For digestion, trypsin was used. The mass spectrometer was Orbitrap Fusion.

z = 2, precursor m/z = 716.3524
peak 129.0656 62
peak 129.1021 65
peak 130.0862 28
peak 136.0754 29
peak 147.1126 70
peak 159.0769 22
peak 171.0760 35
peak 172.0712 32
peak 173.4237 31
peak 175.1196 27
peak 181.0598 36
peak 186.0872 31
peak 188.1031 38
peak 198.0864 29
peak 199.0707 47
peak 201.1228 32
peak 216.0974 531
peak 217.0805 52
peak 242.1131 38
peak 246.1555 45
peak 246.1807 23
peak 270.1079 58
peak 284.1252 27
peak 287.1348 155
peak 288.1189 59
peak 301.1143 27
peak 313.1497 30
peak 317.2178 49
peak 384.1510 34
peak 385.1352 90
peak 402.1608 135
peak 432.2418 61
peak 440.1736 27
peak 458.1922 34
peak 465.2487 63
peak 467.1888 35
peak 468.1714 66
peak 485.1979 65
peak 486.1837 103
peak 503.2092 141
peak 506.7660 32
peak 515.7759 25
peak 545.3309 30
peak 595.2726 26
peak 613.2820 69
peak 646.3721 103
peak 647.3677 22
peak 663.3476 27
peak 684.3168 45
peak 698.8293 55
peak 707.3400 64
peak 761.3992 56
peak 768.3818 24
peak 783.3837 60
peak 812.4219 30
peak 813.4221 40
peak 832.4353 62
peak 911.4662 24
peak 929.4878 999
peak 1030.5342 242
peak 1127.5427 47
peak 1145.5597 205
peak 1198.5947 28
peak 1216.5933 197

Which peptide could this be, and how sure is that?
TNADTPADTLN[+0.9840]AVK
Estimated probability: 0.99

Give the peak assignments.
y1 (147.1126) | y2 (246.1807) | y3 (317.2178) | y4 (432.2418) | y5 (545.3309) | y6 (646.3721) | y7 (761.3992) | y8 (832.4353) | y9 (929.4878) | y9(2+) (465.2487) | y10 (1030.5342) | y10(2+) (515.7759) | y11 (1145.5597) | y12 (1216.5933) | b2 (216.0974) | b3 (287.1348) | b4 (402.1608) | b5 (503.2092) | y1-H2O (129.1021) | y1-NH3 (130.0862) | y9-H2O (911.4662) | y10-H2O(2+) (506.7660) | y11-H2O (1127.5427) | y12-H2O (1198.5947) | b2-H2O (198.0864) | b2-NH3 (199.0707) | b3-NH3 (270.1079) | b4-H2O (384.1510) | b4-NH3 (385.1352) | b5-H2O (485.1979) | b5-NH3 (486.1837) | a2 (188.1031) | precursor-H2O(2+) (707.3400) | internal NA (186.0872) | internal DT (217.0805) | internal PAD (284.1252) | internal ADT (288.1189) | internal NAD (301.1143) | internal PADTLN[+0.9840] (613.2820)

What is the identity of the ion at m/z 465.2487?
The peak at m/z 465.2487 comes from y9(2+), that is, the last 9 residues (PADTLNAVK), charge 2+.

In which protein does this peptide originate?
Pyruvate, phosphate dikinase (ppdK, A0A3E2VQK9, Enterocloster citroniae), residues 540 to 553 (shared; other genes: 1).

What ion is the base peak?
That peak, m/z 929.4878, is y9: the last 9 residues (PADTLNAVK), charge 1+.